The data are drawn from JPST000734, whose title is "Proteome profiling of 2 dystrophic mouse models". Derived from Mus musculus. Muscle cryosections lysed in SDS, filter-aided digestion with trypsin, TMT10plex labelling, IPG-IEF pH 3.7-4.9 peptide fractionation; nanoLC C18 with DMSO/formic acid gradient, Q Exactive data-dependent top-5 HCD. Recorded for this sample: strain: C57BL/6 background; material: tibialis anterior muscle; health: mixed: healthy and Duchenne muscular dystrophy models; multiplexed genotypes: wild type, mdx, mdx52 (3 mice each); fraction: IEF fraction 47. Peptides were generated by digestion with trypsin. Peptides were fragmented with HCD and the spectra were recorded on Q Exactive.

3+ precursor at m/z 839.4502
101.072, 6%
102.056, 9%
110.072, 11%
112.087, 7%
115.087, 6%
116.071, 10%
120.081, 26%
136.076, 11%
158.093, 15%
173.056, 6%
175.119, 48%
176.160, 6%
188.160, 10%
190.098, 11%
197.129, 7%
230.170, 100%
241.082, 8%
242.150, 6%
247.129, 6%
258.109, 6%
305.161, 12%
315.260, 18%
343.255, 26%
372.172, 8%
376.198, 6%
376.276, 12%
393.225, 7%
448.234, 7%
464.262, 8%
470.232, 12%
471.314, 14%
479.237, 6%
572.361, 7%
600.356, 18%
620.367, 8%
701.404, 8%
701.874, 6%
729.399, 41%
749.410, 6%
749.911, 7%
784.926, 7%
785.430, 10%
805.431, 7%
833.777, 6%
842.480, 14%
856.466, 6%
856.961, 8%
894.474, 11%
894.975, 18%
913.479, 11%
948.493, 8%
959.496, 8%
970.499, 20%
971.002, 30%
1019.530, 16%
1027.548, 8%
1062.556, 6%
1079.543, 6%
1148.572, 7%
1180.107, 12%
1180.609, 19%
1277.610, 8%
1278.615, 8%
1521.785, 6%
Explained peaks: imm Q = 101.072 | imm E = 102.056 | imm R-NH3 = 112.087 | imm F = 120.081 | y(1)-NH3 = 158.093 | y(1) = 175.119 | cleaved tag = 230.170 | IQ internal = 242.150 | QE internal = 258.109 | y(2)-NH3 = 305.161 | a(1) = 315.260 | b(1) = 343.255 | y(3)-NH3 = 376.198 | y(3) = 393.225 | y(4) = 464.262 | b(2) = 471.314 | a(3) = 572.361 | b(3) = 600.356 | b(8)^2 = 620.367 | a(4) = 701.404 | b(4) = 729.399 | b(10)^2 = 749.410 | b(10)^2 13C = 749.911 | b(11)^2 = 784.926 | b(11)^2 13C = 785.430 | y(7) = 805.431 | precursor-NH3^3 = 833.777 | b(5) = 842.480 | b(12)^2 = 856.466 | b(12)^2 13C = 856.961 | y(15)^2 = 894.474 | y(15)^2 13C = 894.975 | b(13)^2 = 913.479 | y(8) = 948.493 | b(14)^2 = 970.499 | b(14)^2 13C = 971.002 | y(9) = 1019.530 | b(16)^2 = 1062.556 | y(10) = 1148.572 | y(11) = 1277.610 | y(11) 13C = 1278.615
Rank 1: [+229.1629]-LQEEIQLREEAE[+14.0157]NNLAAFR (prob. 90%)
Chemical formula: C106[13C]4H179N30[15N]O36
Calculated monoisotopic mass: 2515.3234 Da
Bond coverage: 15 of 18
Measured neutral mass: 2515.329 Da
Stretches of unproven order: Q6-R8, A17-F18